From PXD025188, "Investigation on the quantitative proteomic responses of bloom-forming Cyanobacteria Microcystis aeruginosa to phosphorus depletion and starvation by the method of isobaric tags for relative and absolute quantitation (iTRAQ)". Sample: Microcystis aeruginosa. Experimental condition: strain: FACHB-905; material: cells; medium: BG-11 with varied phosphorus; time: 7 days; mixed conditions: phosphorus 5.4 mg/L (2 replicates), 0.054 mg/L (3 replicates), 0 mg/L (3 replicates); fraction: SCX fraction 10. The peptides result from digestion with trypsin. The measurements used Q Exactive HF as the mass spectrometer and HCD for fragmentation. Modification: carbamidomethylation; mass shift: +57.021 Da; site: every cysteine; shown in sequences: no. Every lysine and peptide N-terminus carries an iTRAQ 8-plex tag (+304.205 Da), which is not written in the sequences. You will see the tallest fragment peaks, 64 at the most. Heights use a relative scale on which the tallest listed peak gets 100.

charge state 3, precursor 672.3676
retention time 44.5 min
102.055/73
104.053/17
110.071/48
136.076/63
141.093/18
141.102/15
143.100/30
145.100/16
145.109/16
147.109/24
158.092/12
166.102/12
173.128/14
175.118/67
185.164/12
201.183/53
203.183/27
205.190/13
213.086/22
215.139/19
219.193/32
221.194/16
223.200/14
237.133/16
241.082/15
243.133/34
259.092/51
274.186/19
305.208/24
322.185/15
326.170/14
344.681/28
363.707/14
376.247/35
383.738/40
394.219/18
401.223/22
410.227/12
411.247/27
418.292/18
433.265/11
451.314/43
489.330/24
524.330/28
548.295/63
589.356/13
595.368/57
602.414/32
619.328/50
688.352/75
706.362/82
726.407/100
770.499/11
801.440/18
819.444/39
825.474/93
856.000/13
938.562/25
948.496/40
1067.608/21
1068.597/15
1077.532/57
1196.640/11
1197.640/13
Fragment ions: y1 = 175.118, y2 = 274.186, y3 = 411.247, y4 = 524.330, y5 = 595.368, y6 = 726.407, y6^2 = 363.707, y7 = 825.474, y8 = 938.562, y9 = 1067.608, y10 = 1196.640, b1 = 376.247, b2 = 433.265, b3 = 548.295, b4 = 619.328, b5 = 706.362, b6 = 819.444, b7 = 948.496, b8 = 1077.532, y1-NH3 = 158.092, y3-NH3 = 394.219, b5-H2O = 688.352, b6-H2O = 801.440, internal LE-CO = 215.139, internal HV = 237.133, internal EE-H2O = 241.082, internal LE = 243.133, internal EE = 259.092, internal ALH = 322.185, E immonium = 102.055, M immonium = 104.053, H immonium = 110.071, y10 isotope = 1197.640
Peptide: AGN[Deamidated]ASLEELVMALHVR
Est. probability: 99%
Chemical formula: C80[13C]7H147N24[15N]O27S | Monoisotopic mass: 2014.0824 Da | Precursor mass error: -0.7 ppm | Matched intensity: 64% | Cleavages seen: 15 of 15 | Protein match: 2-isopropylmalate synthase (leuA, B0JGK2) | Location: 243-258 | Precursor neutral mass: 2014.081 Da